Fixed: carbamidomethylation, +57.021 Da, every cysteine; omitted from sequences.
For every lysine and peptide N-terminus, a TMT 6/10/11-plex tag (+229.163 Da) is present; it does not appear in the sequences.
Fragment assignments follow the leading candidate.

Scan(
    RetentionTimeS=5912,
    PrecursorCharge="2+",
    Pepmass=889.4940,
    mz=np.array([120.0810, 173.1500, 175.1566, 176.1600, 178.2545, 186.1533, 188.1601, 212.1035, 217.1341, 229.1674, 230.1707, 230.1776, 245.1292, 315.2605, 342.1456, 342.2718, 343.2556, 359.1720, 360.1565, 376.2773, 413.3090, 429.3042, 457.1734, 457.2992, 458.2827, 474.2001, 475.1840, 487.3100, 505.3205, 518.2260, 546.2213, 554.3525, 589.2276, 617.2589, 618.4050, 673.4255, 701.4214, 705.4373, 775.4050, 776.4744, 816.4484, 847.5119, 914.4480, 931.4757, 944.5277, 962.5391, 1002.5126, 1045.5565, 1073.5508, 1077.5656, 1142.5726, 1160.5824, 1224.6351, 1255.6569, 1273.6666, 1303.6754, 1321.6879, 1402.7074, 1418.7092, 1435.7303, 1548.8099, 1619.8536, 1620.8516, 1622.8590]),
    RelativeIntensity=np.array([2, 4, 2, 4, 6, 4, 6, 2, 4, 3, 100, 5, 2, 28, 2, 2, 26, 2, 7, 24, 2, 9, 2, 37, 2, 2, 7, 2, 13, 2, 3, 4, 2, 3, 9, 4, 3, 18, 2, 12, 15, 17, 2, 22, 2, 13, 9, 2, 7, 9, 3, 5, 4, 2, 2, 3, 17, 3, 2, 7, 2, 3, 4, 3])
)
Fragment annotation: 376.2773 y1 +K | 505.3205 y2 +E | 618.4050 y3 +L | 705.4373 y4 +S | 776.4744 y5 +A | 847.5119 y6 +A | 962.5391 y7 +D | 1077.5656 y8 +D | 1224.6351 y9 +F | 1321.6879 y10 +P | 1435.7303 y11 +N | 343.2556 b1 +I | 457.2992 b2 +N | 554.3525 b3 +P | 701.4214 b4 +F | 816.4484 b5 +D | 931.4757 b6 +D | 1002.5126 b7 +A | 1073.5508 b8 +A | 1160.5824 b9 +S | 1273.6666 b10 +L | 1402.7074 b11 +E | 487.3100 y2-H2O | 944.5277 y7-H2O | 1303.6754 y10-H2O | 1418.7092 y11-NH3 | 914.4480 b6-NH3 | 1142.5726 b9-H2O | 1255.6569 b10-H2O | 315.2605 a1 | 429.3042 a2 | 673.4255 a4 | 1045.5565 a8 | 212.1035 int NP | 217.1341 int PF-CO | 245.1292 int PF | 359.1720 int NPF | 360.1565 int PFD | 474.2001 int NPFD | 475.1840 int PFDD | 546.2213 int PFDDA | 617.2589 int PFDDAA | 120.0810 imm. F | 230.1707 intact tag
Candidate sequences:
1) INPFDDAASLEK | almost certain
Calculated monoisotopic mass: 1776.9664 Da | Bond coverage: 11 of 11 | Protein match: ATP-dependent endonuclease of the OLD family-like protein (Dhaf_4449, B8FVQ2) | Protein positions: 147-158 | Taxon: Desulfitobacterium hafniense | Measured neutral mass: 1776.973 Da

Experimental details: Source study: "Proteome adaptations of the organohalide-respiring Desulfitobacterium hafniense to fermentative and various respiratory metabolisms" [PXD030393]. Source species: Desulfitobacterium hafniense DCB-2. The protease used was trypsin. Instrument used: Orbitrap Fusion Lumos. Fragmentation used: HCD.